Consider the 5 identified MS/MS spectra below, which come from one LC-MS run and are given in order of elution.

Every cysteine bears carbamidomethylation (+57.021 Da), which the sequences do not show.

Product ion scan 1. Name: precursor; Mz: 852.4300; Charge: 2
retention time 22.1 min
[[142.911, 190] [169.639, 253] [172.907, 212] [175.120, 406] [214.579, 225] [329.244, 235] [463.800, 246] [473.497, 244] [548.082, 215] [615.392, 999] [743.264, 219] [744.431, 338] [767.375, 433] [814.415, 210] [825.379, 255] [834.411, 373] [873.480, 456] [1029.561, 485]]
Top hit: GISSSNEGVEEPSKKR
Assignment confidence: 0.90
Alternative assignments: -
Protein: CDKN2A-interacting protein (CDKN2AIP, Q9NXV6)
Taxon: Homo sapiens
Identified fragments:
[[142.911, 190] [n/a] [169.639, 253] [n/a] [172.907, 212] [n/a] [175.120, 406] [y1] [214.579, 225] [n/a] [329.244, 235] [n/a] [463.800, 246] [n/a] [473.497, 244] [n/a] [548.082, 215] [n/a] [615.392, 999] [y5] [743.264, 219] [n/a] [744.431, 338] [y6] [767.375, 433] [y14^2] [814.415, 210] [n/a] [825.379, 255] [n/a] [834.411, 373] [n/a] [873.480, 456] [y7] [1029.561, 485] [y9]]

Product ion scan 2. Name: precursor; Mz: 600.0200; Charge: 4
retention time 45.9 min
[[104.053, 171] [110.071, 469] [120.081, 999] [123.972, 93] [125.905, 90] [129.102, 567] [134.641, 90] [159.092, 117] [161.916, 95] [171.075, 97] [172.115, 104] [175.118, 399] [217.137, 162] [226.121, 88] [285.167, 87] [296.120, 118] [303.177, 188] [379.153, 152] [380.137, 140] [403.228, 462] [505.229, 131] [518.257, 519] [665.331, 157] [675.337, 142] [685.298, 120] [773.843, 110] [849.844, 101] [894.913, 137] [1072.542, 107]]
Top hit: QMHPDIESERYMQSFDVER
Assignment confidence: 0.90
Alternative assignments: -
Protein: Peroxisomal acyl-coenzyme A oxidase 2 (ACOX2, Q99424)
Taxon: Homo sapiens
Identified fragments:
[[104.053, 171] [immonium M] [110.071, 469] [immonium H] [120.081, 999] [immonium F] [123.972, 93] [n/a] [125.905, 90] [n/a] [129.102, 567] [n/a] [134.641, 90] [n/a] [159.092, 117] [n/a] [161.916, 95] [n/a] [171.075, 97] [n/a] [172.115, 104] [n/a] [175.118, 399] [y1] [217.137, 162] [n/a] [226.121, 88] [n/a] [285.167, 87] [n/a] [296.120, 118] [b5-H2O^2] [303.177, 188] [n/a] [379.153, 152] [b3-H2O] [380.137, 140] [b3-NH3] [403.228, 462] [y3] [505.229, 131] [n/a] [518.257, 519] [y4] [665.331, 157] [y5] [675.337, 142] [n/a] [685.298, 120] [b11-NH3^2] [773.843, 110] [y12^2] [849.844, 101] [n/a] [894.913, 137] [y14^2] [1072.542, 107] [n/a]]

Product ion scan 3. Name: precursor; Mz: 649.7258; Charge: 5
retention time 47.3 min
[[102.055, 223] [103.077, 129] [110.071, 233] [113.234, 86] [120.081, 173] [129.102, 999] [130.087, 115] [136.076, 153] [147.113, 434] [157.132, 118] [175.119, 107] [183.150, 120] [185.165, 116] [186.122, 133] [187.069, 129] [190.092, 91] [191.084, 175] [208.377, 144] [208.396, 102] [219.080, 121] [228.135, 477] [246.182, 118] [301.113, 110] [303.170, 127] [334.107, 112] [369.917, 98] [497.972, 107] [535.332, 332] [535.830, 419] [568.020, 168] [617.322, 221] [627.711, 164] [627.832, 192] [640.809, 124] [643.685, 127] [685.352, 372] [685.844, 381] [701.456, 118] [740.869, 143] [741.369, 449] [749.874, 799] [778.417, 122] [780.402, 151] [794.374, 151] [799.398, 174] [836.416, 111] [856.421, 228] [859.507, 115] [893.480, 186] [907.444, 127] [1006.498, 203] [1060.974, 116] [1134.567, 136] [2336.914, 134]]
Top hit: AGVLADDHLIEVNGENVEDASHEEVVEKVK
Assignment confidence: 0.90
Alternative assignments: -
Identified fragments:
[[102.055, 223] [immonium E] [103.077, 129] [n/a] [110.071, 233] [immonium H] [113.234, 86] [n/a] [120.081, 173] [n/a] [129.102, 999] [y1-H2O] [130.087, 115] [y1-NH3] [136.076, 153] [n/a] [147.113, 434] [y1] [157.132, 118] [n/a] [175.119, 107] [n/a] [183.150, 120] [n/a] [185.165, 116] [n/a] [186.122, 133] [n/a] [187.069, 129] [n/a] [190.092, 91] [n/a] [191.084, 175] [n/a] [208.377, 144] [n/a] [208.396, 102] [n/a] [219.080, 121] [n/a] [228.135, 477] [b3] [246.182, 118] [y2] [301.113, 110] [internal NGE] [303.170, 127] [n/a] [334.107, 112] [n/a] [369.917, 98] [n/a] [497.972, 107] [n/a] [535.332, 332] [n/a] [535.830, 419] [n/a] [568.020, 168] [n/a] [617.322, 221] [b12^2] [627.711, 164] [n/a] [627.832, 192] [y11^2] [640.809, 124] [n/a] [643.685, 127] [n/a] [685.352, 372] [y12^2] [685.844, 381] [n/a] [701.456, 118] [y6] [740.869, 143] [y13-H2O^2] [741.369, 449] [y13-NH3^2] [749.874, 799] [y13^2] [778.417, 122] [n/a] [780.402, 151] [n/a] [794.374, 151] [n/a] [799.398, 174] [y14^2] [836.416, 111] [n/a] [856.421, 228] [y15^2] [859.507, 115] [n/a] [893.480, 186] [n/a] [907.444, 127] [n/a] [1006.498, 203] [y18^2] [1060.974, 116] [n/a] [1134.567, 136] [b11] [2336.914, 134] [n/a]]

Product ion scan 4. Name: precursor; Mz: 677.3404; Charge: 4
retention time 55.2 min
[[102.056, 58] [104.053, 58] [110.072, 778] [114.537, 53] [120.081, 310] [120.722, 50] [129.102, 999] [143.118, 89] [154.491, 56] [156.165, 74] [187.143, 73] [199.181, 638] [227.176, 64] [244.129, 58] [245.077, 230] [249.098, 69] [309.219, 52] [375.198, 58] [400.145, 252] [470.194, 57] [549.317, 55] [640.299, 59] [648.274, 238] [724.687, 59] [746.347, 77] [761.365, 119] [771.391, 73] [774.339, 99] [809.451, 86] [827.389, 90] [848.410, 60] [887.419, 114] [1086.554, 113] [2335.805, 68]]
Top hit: IIKDGEQHEDLNEVAKLFNIHED
Assignment confidence: 0.90
Alternative assignments: -
Protein: Apoptosis-inducing factor 1, mitochondrial (AIFM1, O95831)
Taxon: Homo sapiens
Identified fragments:
[[102.056, 58] [immonium E] [104.053, 58] [n/a] [110.072, 778] [immonium H] [114.537, 53] [n/a] [120.081, 310] [immonium F] [120.722, 50] [n/a] [129.102, 999] [n/a] [143.118, 89] [n/a] [154.491, 56] [n/a] [156.165, 74] [n/a] [187.143, 73] [n/a] [199.181, 638] [a2] [227.176, 64] [b2] [244.129, 58] [internal KD] [245.077, 230] [y2-H2O] [249.098, 69] [n/a] [309.219, 52] [n/a] [375.198, 58] [internal LFN] [400.145, 252] [y3] [470.194, 57] [n/a] [549.317, 55] [n/a] [640.299, 59] [n/a] [648.274, 238] [n/a] [724.687, 59] [n/a] [746.347, 77] [y19^3] [761.365, 119] [b13^2] [771.391, 73] [y13^2] [774.339, 99] [y6] [809.451, 86] [n/a] [827.389, 90] [y21^3] [848.410, 60] [n/a] [887.419, 114] [y7] [1086.554, 113] [y9] [2335.805, 68] [n/a]]

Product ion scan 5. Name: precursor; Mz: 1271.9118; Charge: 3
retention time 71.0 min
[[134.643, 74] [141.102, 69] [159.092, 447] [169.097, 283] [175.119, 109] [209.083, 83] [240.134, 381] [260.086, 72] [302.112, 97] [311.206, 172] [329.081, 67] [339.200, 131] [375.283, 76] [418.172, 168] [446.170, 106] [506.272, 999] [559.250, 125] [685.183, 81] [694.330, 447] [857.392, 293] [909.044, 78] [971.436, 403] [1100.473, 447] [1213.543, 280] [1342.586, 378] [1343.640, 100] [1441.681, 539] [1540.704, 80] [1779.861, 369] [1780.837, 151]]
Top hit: GSDWLGDQDAIHYM(+15.99)TEQAPAAVVELENYGMPFSR
Assignment confidence: 0.90
Alternative assignments: -
Protein: Succinate dehydrogenase [ubiquinone] flavoprotein subunit, mitochondrial (SDHA, P31040)
Taxon: Homo sapiens
Identified fragments:
[[134.643, 74] [n/a] [141.102, 69] [internal AP-CO] [159.092, 447] [immonium W] [169.097, 283] [internal AP] [175.119, 109] [y1] [209.083, 83] [n/a] [240.134, 381] [internal APA] [260.086, 72] [b3] [302.112, 97] [internal DW] [311.206, 172] [n/a] [329.081, 67] [n/a] [339.200, 131] [internal PAAV] [375.283, 76] [n/a] [418.172, 168] [a4] [446.170, 106] [b4] [506.272, 999] [y4] [559.250, 125] [b5] [685.183, 81] [n/a] [694.330, 447] [y6] [857.392, 293] [y7] [909.044, 78] [n/a] [971.436, 403] [y8] [1100.473, 447] [y9] [1213.543, 280] [n/a] [1342.586, 378] [y11] [1343.640, 100] [n/a] [1441.681, 539] [y12] [1540.704, 80] [n/a] [1779.861, 369] [y16] [1780.837, 151] [n/a]]

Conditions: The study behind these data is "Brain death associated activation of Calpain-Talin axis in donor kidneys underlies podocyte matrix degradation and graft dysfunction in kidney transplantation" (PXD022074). The sample under study is from Homo sapiens. The sample: run type: fraction series; material: kidney cortex biopsy, pooled; fraction: gel slice 11. Proteins were proteolysed with trypsin. Acquired on Q Exactive HF.